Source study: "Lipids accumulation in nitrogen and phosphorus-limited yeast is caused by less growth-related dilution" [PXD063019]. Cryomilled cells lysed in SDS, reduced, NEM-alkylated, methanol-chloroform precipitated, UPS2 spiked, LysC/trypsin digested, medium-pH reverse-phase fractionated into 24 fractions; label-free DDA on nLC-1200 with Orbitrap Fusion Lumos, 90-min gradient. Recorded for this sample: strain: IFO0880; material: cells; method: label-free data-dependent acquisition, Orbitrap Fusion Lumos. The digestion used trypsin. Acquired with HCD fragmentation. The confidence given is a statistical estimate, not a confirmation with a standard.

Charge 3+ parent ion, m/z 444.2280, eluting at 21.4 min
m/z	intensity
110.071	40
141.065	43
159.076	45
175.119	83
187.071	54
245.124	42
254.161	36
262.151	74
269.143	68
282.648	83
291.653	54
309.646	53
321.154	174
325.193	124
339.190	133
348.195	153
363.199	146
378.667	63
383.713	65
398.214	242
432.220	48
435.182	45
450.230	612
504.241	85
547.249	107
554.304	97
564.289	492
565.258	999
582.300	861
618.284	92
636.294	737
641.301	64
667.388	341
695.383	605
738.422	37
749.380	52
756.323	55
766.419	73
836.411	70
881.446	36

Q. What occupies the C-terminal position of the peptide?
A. It is arginine (R).

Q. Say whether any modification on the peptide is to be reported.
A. Negative.

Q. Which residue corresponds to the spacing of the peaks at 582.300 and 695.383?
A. The step is 113.083; leucine or isoleucine (L/I) has residue mass 113.084 and matches it.

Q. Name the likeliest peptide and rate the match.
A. RPSGPSLADSTSR, 99%

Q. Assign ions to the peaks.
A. 159.076 [internal-AD-CO] | 175.119 [y1] | 187.071 [internal-AD] | 245.124 [y2-NH3] | 254.161 [b2] | 262.151 [y2] | 282.648 [b6-H2O 2+] | 291.653 [b6 2+] | 309.646 [y6-H2O 2+] | 339.190 [b7-H2O 2+] | 348.195 [b7 2+] | 363.199 [y3] | 383.713 [b8 2+] | 398.214 [b4] | 432.220 [y4-H2O] | 450.230 [y4] | 547.249 [y5-H2O] | 554.304 [a6] | 564.289 [b6-H2O] | 565.258 [y5] | 582.300 [b6] | 618.284 [y6-H2O] | 636.294 [y6] | 667.388 [a7] | 695.383 [b7] | 738.422 [a8] | 749.380 [y7] | 766.419 [b8] | 836.411 [y8] | 881.446 [b9]

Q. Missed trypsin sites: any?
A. No missed cleavages.

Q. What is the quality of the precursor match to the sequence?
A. -1.1 ppm, based on a calculated m/z of 444.2285.